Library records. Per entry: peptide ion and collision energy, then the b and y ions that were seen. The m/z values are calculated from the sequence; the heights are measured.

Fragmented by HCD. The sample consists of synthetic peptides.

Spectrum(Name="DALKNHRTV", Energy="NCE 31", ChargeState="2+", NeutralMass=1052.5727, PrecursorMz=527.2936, peaks=[(187.07, 210, "b2"), (219.13, 20, "y2"), (300.16, 60, "b3"), (313.67, 20, "y5++"), (375.24, 130, "y3"), (377.72, 340, "y6++"), (418.23, 100, "b7++"), (434.26, 370, "y7++"), (468.75, 70, "b8++"), (469.78, 350, "y8++"), (512.29, 370, "y4"), (542.29, 50, "b5"), (626.34, 1000, "y5"), (679.35, 20, "b6"), (754.43, 620, "y6"), (867.52, 130, "y7")])

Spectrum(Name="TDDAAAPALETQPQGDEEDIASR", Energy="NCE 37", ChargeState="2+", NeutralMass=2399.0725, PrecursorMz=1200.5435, peaks=[(175.12, 120, "y1"), (217.08, 90, "b2"), (262.15, 90, "y2"), (332.11, 300, "b3"), (333.19, 180, "y3"), (403.15, 180, "b4"), (446.27, 580, "y4"), (474.18, 160, "b5"), (545.22, 90, "b6"), (561.30, 180, "y5"), (608.78, 30, "y11++"), (642.27, 20, "b7"), (690.34, 110, "y6"), (713.31, 20, "b8"), (819.38, 350, "y7"), (928.44, 20, "y17++"), (934.41, 50, "y8"), (991.43, 160, "y9"), (1119.49, 40, "y10"), (1216.54, 1000, "y11"), (1344.60, 30, "y12"), (1445.65, 220, "y13"), (1574.69, 110, "y14"), (1687.78, 50, "y15"), (1758.81, 20, "y16"), (1855.87, 220, "y17"), (1926.90, 20, "y18")])

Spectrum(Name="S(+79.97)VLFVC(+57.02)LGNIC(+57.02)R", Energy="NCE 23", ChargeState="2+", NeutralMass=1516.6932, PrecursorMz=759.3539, peaks=[(175.12, 60, "y1"), (267.07, 150, "b2"), (335.15, 170, "y2"), (380.16, 590, "b3"), (448.23, 80, "y3"), (496.24, 20, "y8++"), (527.23, 320, "b4"), (562.28, 120, "y4"), (569.78, 150, "y9++"), (619.30, 460, "y5"), (626.32, 520, "y10++"), (732.38, 220, "y6"), (786.33, 20, "b6"), (892.41, 1000, "y7"), (899.41, 30, "b7"), (991.48, 720, "y8"), (1070.47, 10, "b9"), (1138.55, 680, "y9"), (1183.56, 40, "b10"), (1251.63, 50, "y10"), (1343.59, 10, "b11")])

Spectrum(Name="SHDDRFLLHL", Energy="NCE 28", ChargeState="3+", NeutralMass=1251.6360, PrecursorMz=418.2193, peaks=[(132.10, 808, "y1"), (225.10, 808, "b2"), (269.16, 603, "y2"), (306.13, 77, "b5++"), (340.13, 269, "b3"), (379.66, 256, "b6++"), (382.24, 128, "y3"), (399.75, 115, "y6++"), (436.21, 1000, "b7++"), (457.27, 423, "y7++"), (492.75, 847, "b8++"), (514.78, 962, "y8++"), (561.28, 77, "b9++"), (583.31, 167, "y9++"), (758.32, 103, "b6"), (871.41, 539, "b7"), (984.49, 705, "b8")])

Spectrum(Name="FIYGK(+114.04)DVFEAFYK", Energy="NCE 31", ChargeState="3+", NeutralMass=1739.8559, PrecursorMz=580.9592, peaks=[(147.11, 500, "y1"), (261.16, 670, "b2"), (310.18, 580, "y2"), (402.70, 80, "y6++"), (424.22, 160, "b3"), (457.24, 310, "y3"), (481.24, 160, "b4"), (528.28, 430, "y4"), (630.82, 380, "y9++"), (657.32, 560, "y5"), (659.33, 440, "y10++"), (740.86, 1000, "y11++"), (797.40, 100, "y12++"), (804.39, 860, "y6"), (838.41, 80, "b6"), (903.46, 260, "y7"), (1018.49, 580, "y8"), (1317.65, 110, "y10")])

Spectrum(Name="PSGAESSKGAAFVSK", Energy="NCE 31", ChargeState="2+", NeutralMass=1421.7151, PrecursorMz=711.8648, peaks=[(147.11, 550, "y1"), (185.09, 190, "b2"), (234.14, 1000, "y2"), (242.11, 260, "b3"), (313.15, 260, "b4"), (333.21, 200, "y3"), (442.19, 290, "b5"), (480.28, 170, "y4"), (529.23, 150, "b6"), (619.82, 350, "y13++"), (663.34, 740, "y14++"), (679.38, 480, "y7"), (744.35, 180, "b8"), (894.50, 340, "y9"), (981.54, 440, "y10"), (1090.52, 260, "b12"), (1110.58, 320, "y11"), (1189.58, 280, "b13"), (1238.64, 220, "y13")])

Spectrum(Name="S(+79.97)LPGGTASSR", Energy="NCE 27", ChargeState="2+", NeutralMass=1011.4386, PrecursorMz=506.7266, peaks=[(366.69, 1000, "y8++"), (420.22, 20, "y4"), (521.27, 10, "y5"), (578.29, 30, "y6"), (635.31, 90, "y7"), (732.36, 180, "y8")])

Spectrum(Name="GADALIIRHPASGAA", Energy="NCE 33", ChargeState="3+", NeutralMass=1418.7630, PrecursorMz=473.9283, peaks=[(129.07, 370, "b2"), (161.09, 140, "y2"), (244.09, 210, "b3"), (305.15, 40, "y4"), (315.13, 190, "b4"), (405.75, 30, "b8++"), (428.21, 120, "b5"), (473.24, 130, "y6"), (474.27, 1000, "b9++"), (496.79, 80, "y10++"), (522.80, 60, "b10++"), (541.30, 60, "b6"), (553.33, 90, "y11++"), (558.32, 200, "b11++"), (588.85, 80, "y12++"), (601.84, 210, "b12++"), (630.35, 330, "b13++"), (646.36, 290, "y13++"), (665.86, 170, "b14++"), (766.40, 100, "y8"), (810.48, 120, "b8"), (879.48, 170, "y9"), (947.54, 230, "b9"), (992.56, 90, "y10")])

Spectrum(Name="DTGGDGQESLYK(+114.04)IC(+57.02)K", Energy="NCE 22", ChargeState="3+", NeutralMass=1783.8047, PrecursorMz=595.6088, peaks=[(147.11, 20, "y1"), (217.08, 180, "b2"), (307.14, 30, "y2"), (331.12, 10, "b4"), (413.22, 30, "y5++"), (420.23, 20, "y3"), (469.76, 10, "y6++"), (513.28, 10, "y7++"), (577.80, 10, "y8++"), (662.37, 30, "y4"), (670.34, 80, "y10++"), (727.85, 60, "y11++"), (756.36, 120, "y12++"), (784.87, 1000, "y13++"), (825.43, 60, "y5"), (938.51, 20, "y6"), (1025.54, 40, "y7"), (1154.59, 20, "y8")])

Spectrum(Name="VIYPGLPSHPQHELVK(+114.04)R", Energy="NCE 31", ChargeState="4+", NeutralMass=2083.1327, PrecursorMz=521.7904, peaks=[(175.12, 20, "y1"), (213.16, 280, "b2"), (376.22, 20, "b3"), (417.26, 20, "y2"), (448.26, 50, "y6++"), (481.26, 90, "y11+++"), (516.33, 40, "y3"), (518.95, 20, "y12+++"), (537.96, 30, "y13+++"), (560.81, 230, "y8++"), (570.31, 680, "y14+++"), (624.67, 120, "y15+++"), (629.34, 60, "y9++"), (629.41, 30, "y4"), (672.86, 40, "y10++"), (721.39, 1000, "y11++"), (758.45, 60, "y5"), (777.93, 80, "y12++"), (806.44, 410, "y13++"), (854.97, 190, "y14++"), (895.51, 50, "y6"), (1120.62, 100, "y8")])

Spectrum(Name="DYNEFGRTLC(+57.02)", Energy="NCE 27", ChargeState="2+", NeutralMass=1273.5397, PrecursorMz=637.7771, peaks=[(179.05, 750, "y1"), (279.10, 320, "b2"), (292.13, 110, "y2"), (377.19, 10, "y6++"), (393.14, 210, "b3"), (441.69, 20, "b7++"), (492.21, 20, "b8++"), (498.73, 50, "y8++"), (522.18, 200, "b4"), (549.28, 60, "y4"), (580.26, 10, "y9++"), (606.30, 790, "y5"), (669.25, 30, "b5"), (753.37, 1000, "y6"), (882.41, 430, "y7"), (983.42, 110, "b8"), (996.46, 470, "y8"), (1096.51, 270, "b9")])

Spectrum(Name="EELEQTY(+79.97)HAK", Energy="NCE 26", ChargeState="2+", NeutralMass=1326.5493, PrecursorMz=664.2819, peaks=[(147.11, 200, "y1"), (218.15, 130, "y2"), (259.09, 480, "b2"), (355.21, 120, "y3"), (372.18, 170, "b3"), (414.18, 70, "y6++"), (478.70, 210, "y7++"), (501.22, 110, "b4"), (535.24, 1000, "y8++"), (598.24, 280, "y4"), (599.76, 180, "y9++"), (629.28, 30, "b5"), (699.29, 640, "y5"), (827.34, 250, "y6"), (956.39, 480, "y7"), (1069.47, 280, "y8"), (1181.45, 100, "b9")])

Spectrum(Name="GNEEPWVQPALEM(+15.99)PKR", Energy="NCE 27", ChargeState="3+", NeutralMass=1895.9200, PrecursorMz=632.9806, peaks=[(172.07, 180, "b2"), (175.12, 20, "y1"), (301.11, 170, "b3"), (400.27, 20, "y3"), (430.16, 90, "b4"), (479.26, 130, "y8++"), (543.29, 60, "y9++"), (547.30, 20, "y4"), (592.83, 80, "y10++"), (676.34, 30, "y5"), (685.87, 70, "y11++"), (734.39, 1000, "y12++"), (789.43, 30, "y6"), (798.91, 60, "y13++"), (860.47, 10, "y7"), (863.44, 40, "y14++"), (957.52, 310, "y8"), (1085.58, 80, "y9"), (1184.65, 60, "y10")])

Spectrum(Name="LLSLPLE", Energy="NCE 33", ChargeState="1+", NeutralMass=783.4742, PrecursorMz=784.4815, peaks=[(227.18, 220, "b2"), (261.14, 140, "y2"), (314.21, 290, "b3"), (358.20, 1000, "y3"), (427.29, 20, "b4"), (471.28, 80, "y4"), (524.34, 20, "b5")])